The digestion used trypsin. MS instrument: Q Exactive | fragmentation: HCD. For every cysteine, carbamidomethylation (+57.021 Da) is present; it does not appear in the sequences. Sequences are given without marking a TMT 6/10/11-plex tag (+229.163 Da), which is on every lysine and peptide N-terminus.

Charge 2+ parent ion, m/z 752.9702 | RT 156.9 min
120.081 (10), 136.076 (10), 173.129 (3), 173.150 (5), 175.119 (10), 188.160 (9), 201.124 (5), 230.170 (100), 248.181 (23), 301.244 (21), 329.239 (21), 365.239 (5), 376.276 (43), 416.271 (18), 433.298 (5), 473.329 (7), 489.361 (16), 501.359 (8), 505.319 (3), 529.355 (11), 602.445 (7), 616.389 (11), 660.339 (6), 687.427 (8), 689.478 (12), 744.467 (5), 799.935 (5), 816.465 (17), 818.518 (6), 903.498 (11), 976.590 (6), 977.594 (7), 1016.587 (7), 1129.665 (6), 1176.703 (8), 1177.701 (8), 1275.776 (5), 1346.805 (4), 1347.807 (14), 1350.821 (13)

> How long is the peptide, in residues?
Number of residues: 10.

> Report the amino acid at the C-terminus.
The residue is lysine (K).

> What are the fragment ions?
376.276 (y1+ +K) | 489.361 (y2+ +L) | 602.445 (y3+ +L) | 689.478 (y4+ +S) | 818.518 (y5+ +E) | 976.590 (y7+ +SA) | 1176.703 (y9+ +SL) | 329.239 (b1+ +V) | 416.271 (b2+ +S) | 529.355 (b3+ +L) | 616.389 (b4+ +S) | 687.427 (b5+ +A) | 816.465 (b6+ +E) | 903.498 (b7+ +S) | 1016.587 (b8+ +L) | 1129.665 (b9+ +L) | 301.244 (a1+) | 501.359 (a3+) | 173.129 (internal SL-CO) | 201.124 (internal SL) | 230.170 (whole tag) | 977.594 (y7+ isotope) | 1177.701 (y9+ isotope)

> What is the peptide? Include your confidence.
- VSLSAESLLK (confidence 99%)

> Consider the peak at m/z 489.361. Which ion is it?
m/z 489.361 is assigned as y2+, that is, the last 2 residues (LK), charge 1+.

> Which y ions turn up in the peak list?
y1, y2, y3, y4, y5, y7 and y9.